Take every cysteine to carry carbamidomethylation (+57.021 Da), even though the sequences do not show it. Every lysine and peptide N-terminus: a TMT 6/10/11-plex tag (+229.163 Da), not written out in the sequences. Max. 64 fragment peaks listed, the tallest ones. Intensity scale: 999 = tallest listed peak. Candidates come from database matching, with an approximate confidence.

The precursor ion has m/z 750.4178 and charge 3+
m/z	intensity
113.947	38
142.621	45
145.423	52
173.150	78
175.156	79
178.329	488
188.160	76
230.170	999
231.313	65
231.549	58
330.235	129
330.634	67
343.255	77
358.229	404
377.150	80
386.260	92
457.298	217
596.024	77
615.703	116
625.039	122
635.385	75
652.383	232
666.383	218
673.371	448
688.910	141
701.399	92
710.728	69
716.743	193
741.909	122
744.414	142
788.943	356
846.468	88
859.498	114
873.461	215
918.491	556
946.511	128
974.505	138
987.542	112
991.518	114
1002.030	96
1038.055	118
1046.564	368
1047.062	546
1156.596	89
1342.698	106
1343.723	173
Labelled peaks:
tag ion: 230.170
a1: 330.235
b1: 358.229
y3: 377.150
b2: 457.298
b8^2: 666.383
b4: 673.371
y8^2: 688.910
b5: 744.414
y10^2: 788.943
y11^2: 846.468
b6: 873.461
y6: 918.491
y13^2: 946.511
b7: 974.505
ID: QVTDAETKPKSPCT
Assignment confidence: 0.99
Other contenders: none close
Elemental formula: C88[13C]12H168N21[15N]3O31S; Intensity explained: 51%; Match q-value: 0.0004; Protein's organism: Homo sapiens; Neutral mass: 2248.232 Da; Order taken from the database: P9-S11, P12-T14

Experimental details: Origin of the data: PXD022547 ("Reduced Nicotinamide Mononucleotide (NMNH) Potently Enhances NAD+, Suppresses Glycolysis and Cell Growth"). The analysed material came from Homo sapiens. Digestion of the proteins employed trypsin. Spectra were acquired by HCD fragmentation; the instrument was Orbitrap Fusion Lumos.